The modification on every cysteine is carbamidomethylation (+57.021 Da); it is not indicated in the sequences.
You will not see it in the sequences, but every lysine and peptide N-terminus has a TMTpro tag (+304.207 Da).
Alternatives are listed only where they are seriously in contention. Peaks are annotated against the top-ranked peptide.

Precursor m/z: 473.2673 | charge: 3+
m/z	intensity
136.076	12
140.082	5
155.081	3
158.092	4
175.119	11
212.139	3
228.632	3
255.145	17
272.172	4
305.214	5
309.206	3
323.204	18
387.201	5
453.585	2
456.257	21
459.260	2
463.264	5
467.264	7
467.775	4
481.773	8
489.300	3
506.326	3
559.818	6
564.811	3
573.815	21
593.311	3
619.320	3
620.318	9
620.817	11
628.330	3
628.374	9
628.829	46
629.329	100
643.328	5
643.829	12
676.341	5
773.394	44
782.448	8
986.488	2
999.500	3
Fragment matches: 136.076 immonium Y; 155.081 int PG; 158.092 y1-NH3; 175.119 y1; 228.632 y4++; 255.145 y2-NH3; 272.172 y2; 305.214 tag ion; 323.204 b3++; 387.201 y7++; 456.257 y4; 467.264 parent-H2O+++; 481.773 b6++; 489.300 b2; 564.811 b8-H2O++; 573.815 b8++; 619.320 y5; 628.374 b3-NH3; 676.341 y6; 773.394 y7; 782.448 b5-NH3; 999.500 y9-NH3
Putative IDs:
1) PSRPGYPSPR [99%]
PTMs: only the fixed ones; Elemental formula: C57[13C]7H101N17[15N]2O17; Calculated mass: 1416.7798 Da; Mass error: +0.2 ppm; Share of listed intensity explained: 49%; Source protein: Focal adhesion kinase 1 (Ptk2, P34152); Organism: Mus musculus; Neutral mass: 1416.780 Da

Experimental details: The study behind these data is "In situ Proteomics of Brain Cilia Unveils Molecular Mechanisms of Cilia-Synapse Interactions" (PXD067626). Taxonomy: Mus musculus. Experimental condition: extract: streptavidin-enriched biotinylated proteins; fraction: fraction 10. Enzyme used for proteolysis: trypsin. Acquired with HCD fragmentation.